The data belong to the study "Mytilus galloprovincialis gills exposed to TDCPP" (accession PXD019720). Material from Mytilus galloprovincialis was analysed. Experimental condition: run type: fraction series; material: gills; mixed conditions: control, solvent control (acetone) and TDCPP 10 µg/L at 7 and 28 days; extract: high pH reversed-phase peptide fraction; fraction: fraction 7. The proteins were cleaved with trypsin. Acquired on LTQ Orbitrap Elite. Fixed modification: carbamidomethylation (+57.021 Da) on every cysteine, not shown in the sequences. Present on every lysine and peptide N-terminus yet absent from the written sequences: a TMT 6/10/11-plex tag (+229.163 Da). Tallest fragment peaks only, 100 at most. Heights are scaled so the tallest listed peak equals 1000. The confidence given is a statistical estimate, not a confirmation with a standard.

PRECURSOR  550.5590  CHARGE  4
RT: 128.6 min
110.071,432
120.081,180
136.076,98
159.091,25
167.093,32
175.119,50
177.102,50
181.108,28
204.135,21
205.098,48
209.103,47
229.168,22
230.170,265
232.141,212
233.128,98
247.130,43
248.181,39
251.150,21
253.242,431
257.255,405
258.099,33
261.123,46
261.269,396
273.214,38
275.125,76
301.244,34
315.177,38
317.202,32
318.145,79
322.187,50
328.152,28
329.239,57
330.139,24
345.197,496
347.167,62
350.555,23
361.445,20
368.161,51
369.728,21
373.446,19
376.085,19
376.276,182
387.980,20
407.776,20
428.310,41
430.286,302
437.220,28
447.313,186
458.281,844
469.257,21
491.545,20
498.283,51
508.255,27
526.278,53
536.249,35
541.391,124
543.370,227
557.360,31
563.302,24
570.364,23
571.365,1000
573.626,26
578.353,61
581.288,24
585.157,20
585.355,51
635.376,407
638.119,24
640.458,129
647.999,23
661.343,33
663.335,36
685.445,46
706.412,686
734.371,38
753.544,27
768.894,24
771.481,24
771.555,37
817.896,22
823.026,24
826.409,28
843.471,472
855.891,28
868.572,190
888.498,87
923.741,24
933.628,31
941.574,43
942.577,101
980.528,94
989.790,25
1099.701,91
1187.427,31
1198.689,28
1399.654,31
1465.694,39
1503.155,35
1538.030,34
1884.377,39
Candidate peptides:
1. DLLPYGFAIHHAGMAK, secure, 99%
Mods: only the fixed ones
Monoisotopic mass: 2198.2076 Da
Precursor error: -0.3 ppm
Bonds covered: 11 of 15
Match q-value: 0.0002
Matched peaks: immonium H = 110.071, immonium F = 120.081, immonium Y = 136.076, internal-GF-CO = 177.102, internal-HA-CO = 181.108, internal-GF = 205.098, internal-HA = 209.103, whole tag = 230.170, internal-PY-CO = 233.128, internal-HH-CO = 247.130, internal-IH = 251.150, internal-PY = 261.123, internal-HH = 275.125, a1 = 317.202, internal-PYG = 318.145, internal-AIH = 322.187, b1 = 345.197, internal-YGF = 368.161, y1 = 376.276, a2 = 430.286, y2 = 447.313, b2 = 458.281, internal-FAIH = 469.257, internal-PYGFA = 536.249, a3 = 543.370, b3 = 571.365, y3 = 578.353, y4 = 635.376, y5 = 706.412, y6 = 843.471, b6 = 888.498, y7 = 980.528